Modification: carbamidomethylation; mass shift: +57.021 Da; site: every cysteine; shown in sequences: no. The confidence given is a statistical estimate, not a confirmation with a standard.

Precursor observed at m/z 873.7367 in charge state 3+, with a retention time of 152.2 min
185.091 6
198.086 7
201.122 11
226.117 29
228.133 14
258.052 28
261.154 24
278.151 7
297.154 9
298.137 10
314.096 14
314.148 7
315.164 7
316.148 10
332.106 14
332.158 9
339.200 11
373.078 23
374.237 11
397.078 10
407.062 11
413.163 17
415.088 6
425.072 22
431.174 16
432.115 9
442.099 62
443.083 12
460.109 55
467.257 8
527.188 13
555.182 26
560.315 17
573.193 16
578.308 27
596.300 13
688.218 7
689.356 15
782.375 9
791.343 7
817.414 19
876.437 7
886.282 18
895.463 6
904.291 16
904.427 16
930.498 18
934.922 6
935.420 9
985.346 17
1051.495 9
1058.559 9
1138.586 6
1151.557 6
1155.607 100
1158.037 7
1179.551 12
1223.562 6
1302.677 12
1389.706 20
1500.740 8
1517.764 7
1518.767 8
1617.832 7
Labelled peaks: [(261.154, "y_2"), (374.237, "y_3"), (560.315, "y_4"), (689.356, "y_5"), (817.414, "y_6"), (930.498, "y_7"), (1058.559, "y_8"), (1155.607, "y_9"), (578.308, "y_9++"), (1302.677, "y_10"), (1389.706, "y_11"), (1517.764, "y_12"), (258.052, "b_2"), (373.078, "b_3"), (460.109, "b_4"), (573.193, "b_5"), (688.218, "b_6"), (904.291, "b_8"), (1138.586, "y_9-NH3"), (1500.740, "y_12-NH3"), (442.099, "b_4-H2O"), (443.083, "b_4-NH3"), (555.182, "b_5-H2O"), (886.282, "b_8-H2O"), (985.346, "b_9-H2O"), (432.115, "a_4"), (201.122, "internal SL"), (226.117, "internal PQ"), (228.133, "internal VQ"), (297.154, "internal VQS-H2O"), (298.137, "internal DSL-H2O"), (314.096, "internal DDT-H2O"), (314.148, "internal SFP-H2O"), (315.164, "internal VQS"), (316.148, "internal DSL"), (332.106, "internal DDT"), (332.158, "internal SFP"), (339.200, "internal PQI"), (413.163, "internal N[Ammonia-loss]DSL"), (431.174, "internal DSLD"), (467.257, "internal PQIQ"), (596.300, "internal PQIQE"), (782.375, "internal PQIQEW"), (1518.767, "y_12 iso1")]
Top hit: CN[Ammonia-loss]DSLDDTVVQSFPQIQEWLNK
Assignment confidence: 0.75
Observed mass: 2618.188 Da

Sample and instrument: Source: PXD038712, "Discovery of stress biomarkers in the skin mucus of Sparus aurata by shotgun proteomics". Sample source (organism): Sparus aurata. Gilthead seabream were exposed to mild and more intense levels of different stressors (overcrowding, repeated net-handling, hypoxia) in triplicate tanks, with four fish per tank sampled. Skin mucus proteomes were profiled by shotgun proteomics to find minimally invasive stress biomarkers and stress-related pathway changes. Experimental condition: material: skin mucus; treatment: hypoxia. For digestion, trypsin was used. Acquired on Q Exactive.